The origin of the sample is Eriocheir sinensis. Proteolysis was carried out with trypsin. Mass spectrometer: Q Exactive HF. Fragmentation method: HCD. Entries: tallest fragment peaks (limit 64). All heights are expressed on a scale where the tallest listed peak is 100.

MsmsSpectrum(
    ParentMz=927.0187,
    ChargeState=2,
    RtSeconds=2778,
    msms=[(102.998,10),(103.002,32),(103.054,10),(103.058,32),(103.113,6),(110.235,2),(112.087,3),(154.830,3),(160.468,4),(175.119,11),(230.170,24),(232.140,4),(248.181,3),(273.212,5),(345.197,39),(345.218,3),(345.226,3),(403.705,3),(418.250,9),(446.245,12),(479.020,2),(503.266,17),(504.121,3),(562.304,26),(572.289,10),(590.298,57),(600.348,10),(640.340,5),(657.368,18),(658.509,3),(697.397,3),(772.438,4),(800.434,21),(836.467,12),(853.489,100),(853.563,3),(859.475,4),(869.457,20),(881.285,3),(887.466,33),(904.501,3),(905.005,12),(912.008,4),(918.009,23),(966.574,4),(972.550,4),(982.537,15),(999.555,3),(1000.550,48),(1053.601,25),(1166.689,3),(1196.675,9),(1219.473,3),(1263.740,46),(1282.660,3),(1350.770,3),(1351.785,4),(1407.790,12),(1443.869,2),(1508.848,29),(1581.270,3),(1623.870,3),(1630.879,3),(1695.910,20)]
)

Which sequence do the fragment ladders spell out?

A neutral mass of 1852.023 Da follows from the precursor at m/z 927.0187 with charge 2+.

In the y series, reading runs from the C-terminus and begins at water plus a proton (19.018):
y1 175.119: +156.101 = R
y2 232.140: +57.021 = G
y3 345.226: +113.086 = L/I
y 600.348: +255.122 = a gap that this step does not resolve
y 657.368: +57.020 = G
y 853.489: +196.121 = a gap (could be P + V, in either order)
y 966.574: +113.085 = L/I
y 1053.601: +87.027 = S
y 1166.689: +113.088 = L/I
y 1263.740: +97.051 = P
y 1508.848: +245.108 = a gap that this step does not resolve
Last y ion to whole peptide (MH+): 344.18 = D with the terminal +229.16

b ions, from the N-terminus, starting at a proton (1.007):
b1 345.197: +344.190 = D with the terminal +229.16
b2 446.245: +101.048 = T
b3 503.266: +57.021 = G
b4 590.298: +87.032 = S
b6 800.434: +210.136 = a gap (could be L/I + P, in either order)
b7 887.466: +87.032 = S
b8 1000.550: +113.084 = L/I
b10 1196.675: +196.125 = a gap (could be P + V, in either order)

Together the steps give [TMT6plex]-DTGSPLSL[gap 196.125]G[gap 255.122]LGR, with each open stretch written as its mass. Any L could be I.

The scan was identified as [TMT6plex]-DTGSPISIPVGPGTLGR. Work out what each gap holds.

- PV: calculated 196.121, observed 196.125
- PGT: calculated 255.122, observed 255.122
The whole peptide comes to 1852.026 Da, against 1852.023 measured.

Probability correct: 99%
Fragment assignments: R-NH3 immonium (112.087); y1 (175.119); whole tag (230.170); y2 (232.140); b1 (345.197); y3 (345.226); a2 (418.250); b2 (446.245); b3 (503.266); a4 (562.304); b4-H2O (572.289); b4 (590.298); y6 (600.348); y7-NH3 (640.340); y7 (657.368); a6 (772.438); b6 (800.434); y9-NH3 (836.467); y9 (853.489); a7 (859.475); b7-H2O (869.457); b7 (887.466); precursor-H2O 2+ (918.009); y10 (966.574); a8 (972.550); b8-H2O (982.537); b8 (1000.550); y11 (1053.601); y12 (1166.689); b10 (1196.675); y13 (1263.740); y16 (1508.848)